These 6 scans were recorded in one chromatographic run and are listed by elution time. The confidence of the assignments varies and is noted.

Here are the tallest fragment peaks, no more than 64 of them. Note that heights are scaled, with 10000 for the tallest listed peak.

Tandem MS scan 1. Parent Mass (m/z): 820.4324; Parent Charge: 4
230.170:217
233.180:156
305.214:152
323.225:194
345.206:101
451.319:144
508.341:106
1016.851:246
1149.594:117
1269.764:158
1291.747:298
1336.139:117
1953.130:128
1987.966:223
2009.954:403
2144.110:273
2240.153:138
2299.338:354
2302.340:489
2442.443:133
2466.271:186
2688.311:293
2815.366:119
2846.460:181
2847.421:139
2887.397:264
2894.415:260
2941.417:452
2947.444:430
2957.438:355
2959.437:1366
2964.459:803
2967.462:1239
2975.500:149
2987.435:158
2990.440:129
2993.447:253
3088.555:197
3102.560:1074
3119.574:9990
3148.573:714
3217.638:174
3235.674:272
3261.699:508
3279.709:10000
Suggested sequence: [TMTpro]-EGSGSSSTGEQK[TMTpro]EDQK[TMTpro]EEK[TMTpro] and a sodium ion in place of a proton (+21.982 Da), position not fixed by the fragments (0.40)
Matched peaks:
230.170:217 n/a
233.180:156 n/a
305.214:152 whole tag
323.225:194 n/a
345.206:101 n/a
451.319:144 y1
508.341:106 n/a
1016.851:246 n/a
1149.594:117 n/a
1269.764:158 y5
1291.747:298 n/a
1336.139:117 n/a
1953.130:128 n/a
1987.966:223 n/a
2009.954:403 b14
2144.110:273 n/a
2240.153:138 n/a
2299.338:354 n/a
2302.340:489 n/a
2442.443:133 n/a
2466.271:186 n/a
2688.311:293 n/a
2815.366:119 n/a
2846.460:181 n/a
2847.421:139 n/a
2887.397:264 n/a
2894.415:260 n/a
2941.417:452 n/a
2947.444:430 n/a
2957.438:355 n/a
2959.437:1366 n/a
2964.459:803 n/a
2967.462:1239 n/a
2975.500:149 n/a
2987.435:158 n/a
2990.440:129 n/a
2993.447:253 n/a
3088.555:197 n/a
3102.560:1074 n/a
3119.574:9990 n/a
3148.573:714 n/a
3217.638:174 n/a
3235.674:272 n/a
3261.699:508 n/a
3279.709:10000 n/a

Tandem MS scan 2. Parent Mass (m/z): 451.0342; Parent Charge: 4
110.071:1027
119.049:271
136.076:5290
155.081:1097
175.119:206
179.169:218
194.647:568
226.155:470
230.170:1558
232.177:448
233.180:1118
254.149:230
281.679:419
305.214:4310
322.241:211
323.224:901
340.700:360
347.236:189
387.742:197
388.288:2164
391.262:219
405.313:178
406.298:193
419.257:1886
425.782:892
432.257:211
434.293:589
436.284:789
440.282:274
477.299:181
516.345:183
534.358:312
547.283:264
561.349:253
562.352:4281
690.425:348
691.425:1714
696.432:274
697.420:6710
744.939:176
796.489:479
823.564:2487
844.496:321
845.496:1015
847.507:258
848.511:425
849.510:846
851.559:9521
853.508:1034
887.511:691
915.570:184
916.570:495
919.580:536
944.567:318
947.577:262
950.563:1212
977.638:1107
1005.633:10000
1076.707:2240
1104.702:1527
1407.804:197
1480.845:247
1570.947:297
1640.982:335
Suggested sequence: [TMTpro]-NK[TMTpro]PGVYT[Dehydrated]K[TMTpro] (0.90)
Matched peaks:
110.071:1027 n/a
119.049:271 n/a
136.076:5290 immonium Y
155.081:1097 internal PG
175.119:206 n/a
179.169:218 n/a
194.647:568 n/a
226.155:470 n/a
230.170:1558 n/a
232.177:448 n/a
233.180:1118 n/a
254.149:230 internal PGV
281.679:419 n/a
305.214:4310 whole tag
322.241:211 n/a
323.224:901 n/a
340.700:360 y3-NH3 2+
347.236:189 n/a
387.742:197 n/a
388.288:2164 n/a
391.262:219 a1
405.313:178 n/a
406.298:193 n/a
419.257:1886 b1
425.782:892 n/a
432.257:211 n/a
434.293:589 y1-NH3
436.284:789 n/a
440.282:274 n/a
477.299:181 n/a
516.345:183 y2-H2O
534.358:312 y2
547.283:264 n/a
561.349:253 n/a
562.352:4281 n/a
690.425:348 n/a
691.425:1714 n/a
696.432:274 n/a
697.420:6710 y3
744.939:176 n/a
796.489:479 y4
823.564:2487 a2
844.496:321 n/a
845.496:1015 n/a
847.507:258 n/a
848.511:425 n/a
849.510:846 n/a
851.559:9521 b2
853.508:1034 y5
887.511:691 n/a
915.570:184 n/a
916.570:495 n/a
919.580:536 n/a
944.567:318 n/a
947.577:262 n/a
950.563:1212 y6
977.638:1107 a4
1005.633:10000 b4
1076.707:2240 a5
1104.702:1527 b5
1407.804:197 n/a
1480.845:247 n/a
1570.947:297 n/a
1640.982:335 n/a

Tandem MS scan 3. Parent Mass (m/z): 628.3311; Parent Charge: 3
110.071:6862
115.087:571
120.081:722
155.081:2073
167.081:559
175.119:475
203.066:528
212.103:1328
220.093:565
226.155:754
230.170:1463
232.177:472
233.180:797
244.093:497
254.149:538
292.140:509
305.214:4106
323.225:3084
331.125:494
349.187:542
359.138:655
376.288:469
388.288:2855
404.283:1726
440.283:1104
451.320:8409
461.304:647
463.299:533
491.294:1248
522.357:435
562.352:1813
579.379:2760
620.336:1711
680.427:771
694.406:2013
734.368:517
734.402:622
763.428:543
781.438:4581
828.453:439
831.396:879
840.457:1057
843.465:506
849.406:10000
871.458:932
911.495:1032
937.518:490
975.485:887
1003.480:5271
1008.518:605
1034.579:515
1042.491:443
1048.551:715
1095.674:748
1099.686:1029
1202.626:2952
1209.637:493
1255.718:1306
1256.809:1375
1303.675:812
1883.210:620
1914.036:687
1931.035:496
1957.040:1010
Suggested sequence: [TMTpro]-WEGGDPGVSN[Deamidated]QK[TMTpro] (0.99)
Matched peaks:
110.071:6862 n/a
115.087:571 n/a
120.081:722 n/a
155.081:2073 internal PG
167.081:559 n/a
175.119:475 n/a
203.066:528 internal SN[Deamidated]
212.103:1328 n/a
220.093:565 n/a
226.155:754 n/a
230.170:1463 n/a
232.177:472 n/a
233.180:797 n/a
244.093:497 internal N[Deamidated]Q
254.149:538 internal PGV
292.140:509 n/a
305.214:4106 whole tag
323.225:3084 n/a
331.125:494 internal SN[Deamidated]Q
349.187:542 n/a
359.138:655 n/a
376.288:469 n/a
388.288:2855 n/a
404.283:1726 n/a
440.283:1104 n/a
451.320:8409 y1
461.304:647 n/a
463.299:533 a1
491.294:1248 b1
522.357:435 n/a
562.352:1813 y2-NH3
579.379:2760 y2
620.336:1711 b2
680.427:771 n/a
694.406:2013 y3
734.368:517 n/a
734.402:622 n/a
763.428:543 y4-H2O
781.438:4581 y4
828.453:439 n/a
831.396:879 b5-H2O
840.457:1057 n/a
843.465:506 n/a
849.406:10000 b5
871.458:932 n/a
911.495:1032 n/a
937.518:490 y6
975.485:887 a7
1003.480:5271 b7
1008.518:605 n/a
1034.579:515 y7
1042.491:443 n/a
1048.551:715 n/a
1095.674:748 n/a
1099.686:1029 n/a
1202.626:2952 n/a
1209.637:493 n/a
1255.718:1306 n/a
1256.809:1375 n/a
1303.675:812 n/a
1883.210:620 n/a
1914.036:687 n/a
1931.035:496 n/a
1957.040:1010 n/a

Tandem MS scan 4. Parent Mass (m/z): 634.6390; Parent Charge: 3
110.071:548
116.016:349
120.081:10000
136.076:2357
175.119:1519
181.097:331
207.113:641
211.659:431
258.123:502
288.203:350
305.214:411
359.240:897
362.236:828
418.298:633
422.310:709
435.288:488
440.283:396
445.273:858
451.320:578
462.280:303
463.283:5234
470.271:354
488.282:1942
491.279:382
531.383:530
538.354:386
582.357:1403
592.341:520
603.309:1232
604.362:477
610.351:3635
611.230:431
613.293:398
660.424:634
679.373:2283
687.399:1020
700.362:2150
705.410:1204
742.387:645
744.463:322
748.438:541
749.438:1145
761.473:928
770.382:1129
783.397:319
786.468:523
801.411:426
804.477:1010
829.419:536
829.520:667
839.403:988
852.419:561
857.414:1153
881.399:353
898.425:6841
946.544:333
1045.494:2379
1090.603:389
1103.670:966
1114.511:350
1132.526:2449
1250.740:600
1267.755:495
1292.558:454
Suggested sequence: [TMTpro]-GTFC[Carbamidomethyl]SFD[Dehydrated]TPDEAIR (0.80); [TMTpro]-GTFC[Carbamidomethyl]SFDT[Dehydrated]PDEAIR (0.10)
The site of the modification is ambiguous.
Matched peaks, assuming the first:
110.071:548 n/a
116.016:349 n/a
120.081:10000 immonium F
136.076:2357 n/a
175.119:1519 y1
181.097:331 n/a
207.113:641 n/a
211.659:431 n/a
258.123:502 n/a
288.203:350 y2
305.214:411 whole tag
359.240:897 y3
362.236:828 b1
418.298:633 n/a
422.310:709 n/a
435.288:488 a2
440.283:396 n/a
445.273:858 b2-H2O
451.320:578 n/a
462.280:303 n/a
463.283:5234 b2
470.271:354 y4-H2O
488.282:1942 y4
491.279:382 n/a
531.383:530 n/a
538.354:386 n/a
582.357:1403 a3
592.341:520 b3-H2O
603.309:1232 y5
604.362:477 n/a
610.351:3635 b3
611.230:431 n/a
613.293:398 n/a
660.424:634 n/a
679.373:2283 n/a
687.399:1020 n/a
700.362:2150 y6
705.410:1204 n/a
742.387:645 a4
744.463:322 n/a
748.438:541 n/a
749.438:1145 n/a
761.473:928 n/a
770.382:1129 b4
783.397:319 y7-H2O
786.468:523 n/a
801.411:426 y7
804.477:1010 n/a
829.419:536 a5
829.520:667 n/a
839.403:988 b5-H2O
852.419:561 n/a
857.414:1153 b5
881.399:353 y8-NH3
898.425:6841 y8
946.544:333 n/a
1045.494:2379 y9
1090.603:389 n/a
1103.670:966 n/a
1114.511:350 y10-H2O
1132.526:2449 y10
1250.740:600 n/a
1267.755:495 n/a
1292.558:454 y11

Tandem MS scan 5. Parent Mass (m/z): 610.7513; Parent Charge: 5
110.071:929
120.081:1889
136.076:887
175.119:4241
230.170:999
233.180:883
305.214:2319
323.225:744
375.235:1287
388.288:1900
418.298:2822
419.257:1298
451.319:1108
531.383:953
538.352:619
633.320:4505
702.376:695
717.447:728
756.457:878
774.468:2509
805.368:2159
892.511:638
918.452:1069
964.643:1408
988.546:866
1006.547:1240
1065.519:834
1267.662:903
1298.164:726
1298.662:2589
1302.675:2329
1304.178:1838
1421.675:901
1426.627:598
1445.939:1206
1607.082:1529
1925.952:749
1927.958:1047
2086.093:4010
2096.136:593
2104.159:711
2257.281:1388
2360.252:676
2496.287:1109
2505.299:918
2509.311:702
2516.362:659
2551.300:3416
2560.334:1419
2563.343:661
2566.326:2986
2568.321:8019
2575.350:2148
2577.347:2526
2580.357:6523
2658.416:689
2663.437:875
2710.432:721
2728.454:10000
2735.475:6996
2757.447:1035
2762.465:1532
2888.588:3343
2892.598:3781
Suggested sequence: unidentified

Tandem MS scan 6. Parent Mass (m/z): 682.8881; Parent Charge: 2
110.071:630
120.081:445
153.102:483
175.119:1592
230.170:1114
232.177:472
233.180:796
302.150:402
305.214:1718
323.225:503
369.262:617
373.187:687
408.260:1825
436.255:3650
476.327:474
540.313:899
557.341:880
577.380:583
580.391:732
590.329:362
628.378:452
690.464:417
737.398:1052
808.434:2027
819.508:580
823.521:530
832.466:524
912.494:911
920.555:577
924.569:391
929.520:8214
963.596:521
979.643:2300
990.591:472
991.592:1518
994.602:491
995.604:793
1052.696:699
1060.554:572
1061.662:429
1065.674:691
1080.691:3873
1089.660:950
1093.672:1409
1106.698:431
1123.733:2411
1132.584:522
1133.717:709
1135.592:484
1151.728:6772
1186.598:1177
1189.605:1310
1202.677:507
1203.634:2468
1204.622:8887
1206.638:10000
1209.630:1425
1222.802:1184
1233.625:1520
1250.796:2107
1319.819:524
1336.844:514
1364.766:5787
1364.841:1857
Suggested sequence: [TMTpro]-MPGFAPLTAR (0.99)
Matched peaks:
110.071:630 n/a
120.081:445 immonium F
153.102:483 n/a
175.119:1592 y1
230.170:1114 n/a
232.177:472 n/a
233.180:796 n/a
302.150:402 internal PGF
305.214:1718 whole tag
323.225:503 n/a
369.262:617 n/a
373.187:687 internal PGFA
408.260:1825 a1
436.255:3650 b1
476.327:474 n/a
540.313:899 y5-NH3
557.341:880 y5
577.380:583 n/a
580.391:732 n/a
590.329:362 b3
628.378:452 y6
690.464:417 n/a
737.398:1052 b4
808.434:2027 b5
819.508:580 n/a
823.521:530 n/a
832.466:524 y8
912.494:911 y9-NH3
920.555:577 n/a
924.569:391 n/a
929.520:8214 y9
963.596:521 n/a
979.643:2300 n/a
990.591:472 n/a
991.592:1518 n/a
994.602:491 n/a
995.604:793 n/a
1052.696:699 n/a
1060.554:572 n/a
1061.662:429 n/a
1065.674:691 n/a
1080.691:3873 n/a
1089.660:950 n/a
1093.672:1409 n/a
1106.698:431 n/a
1123.733:2411 n/a
1132.584:522 n/a
1133.717:709 n/a
1135.592:484 n/a
1151.728:6772 n/a
1186.598:1177 n/a
1189.605:1310 n/a
1202.677:507 n/a
1203.634:2468 n/a
1204.622:8887 n/a
1206.638:10000 n/a
1209.630:1425 n/a
1222.802:1184 n/a
1233.625:1520 n/a
1250.796:2107 n/a
1319.819:524 n/a
1336.844:514 n/a
1364.766:5787 p
1364.841:1857 n/a

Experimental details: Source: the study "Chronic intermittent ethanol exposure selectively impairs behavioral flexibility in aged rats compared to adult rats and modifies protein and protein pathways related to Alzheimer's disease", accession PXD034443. Biological source: Rattus norvegicus. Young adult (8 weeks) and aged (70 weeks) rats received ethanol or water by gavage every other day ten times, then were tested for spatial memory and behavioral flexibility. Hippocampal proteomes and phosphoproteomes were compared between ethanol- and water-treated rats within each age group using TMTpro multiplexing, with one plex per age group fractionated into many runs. The proteins were cleaved with trypsin. The instrument used was Q Exactive HF.